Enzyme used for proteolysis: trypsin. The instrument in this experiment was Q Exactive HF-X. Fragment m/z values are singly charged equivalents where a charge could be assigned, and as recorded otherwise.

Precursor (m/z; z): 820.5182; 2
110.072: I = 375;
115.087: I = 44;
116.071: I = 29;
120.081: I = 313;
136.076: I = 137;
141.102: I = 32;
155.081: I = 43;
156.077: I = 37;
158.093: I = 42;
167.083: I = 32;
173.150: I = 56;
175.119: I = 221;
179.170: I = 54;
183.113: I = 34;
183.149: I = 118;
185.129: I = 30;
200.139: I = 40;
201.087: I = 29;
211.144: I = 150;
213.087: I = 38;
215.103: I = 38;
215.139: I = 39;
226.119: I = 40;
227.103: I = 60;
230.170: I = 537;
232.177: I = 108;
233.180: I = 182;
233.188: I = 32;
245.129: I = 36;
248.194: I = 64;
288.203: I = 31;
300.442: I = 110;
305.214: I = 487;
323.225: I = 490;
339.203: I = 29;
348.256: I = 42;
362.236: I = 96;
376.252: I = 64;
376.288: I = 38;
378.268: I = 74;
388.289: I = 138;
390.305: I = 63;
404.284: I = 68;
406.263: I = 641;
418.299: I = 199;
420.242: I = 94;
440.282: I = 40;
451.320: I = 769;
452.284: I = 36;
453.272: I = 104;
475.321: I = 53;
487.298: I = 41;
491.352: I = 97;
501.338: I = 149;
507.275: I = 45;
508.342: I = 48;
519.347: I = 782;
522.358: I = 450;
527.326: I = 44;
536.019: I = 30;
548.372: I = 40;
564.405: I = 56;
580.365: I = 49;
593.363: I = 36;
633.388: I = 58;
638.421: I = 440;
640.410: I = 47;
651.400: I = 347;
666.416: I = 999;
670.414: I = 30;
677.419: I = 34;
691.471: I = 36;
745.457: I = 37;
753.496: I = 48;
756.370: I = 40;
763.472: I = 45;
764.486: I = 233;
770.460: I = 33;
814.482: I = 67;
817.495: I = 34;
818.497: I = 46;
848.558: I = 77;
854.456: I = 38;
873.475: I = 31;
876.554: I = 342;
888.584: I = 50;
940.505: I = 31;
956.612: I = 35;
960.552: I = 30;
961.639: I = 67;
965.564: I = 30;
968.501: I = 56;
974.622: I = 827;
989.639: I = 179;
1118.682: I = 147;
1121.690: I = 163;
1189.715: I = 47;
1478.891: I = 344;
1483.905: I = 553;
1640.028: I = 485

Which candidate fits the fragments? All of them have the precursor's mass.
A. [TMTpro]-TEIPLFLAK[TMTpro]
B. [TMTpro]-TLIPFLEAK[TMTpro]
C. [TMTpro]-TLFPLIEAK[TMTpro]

It's C: [TMTpro]-TLFPLIEAK[TMTpro]. Matched b and y ions per candidate: 5 for A, 11 for B and 14 for C.

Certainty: 99%
Explained peaks:
451.320	y1
522.358	y2
651.400	y3
764.486	y4
974.622	y6
1121.690	y7
406.263	b1
519.347	b2
666.416	b3
763.472	b4
876.554	b5
989.639	b6
1118.682	b7
1189.715	b8
633.388	y3-H2O
956.612	y6-H2O
501.338	b2-H2O
745.457	b4-H2O
378.268	a1
491.352	a2
638.421	a3
848.558	a5
961.639	a6
1640.028	prec
183.149	int PL-CO
201.087	int EA
211.144	int PL
245.129	int FP
453.272	int PLIE
120.081	immonium F
305.214	whole tag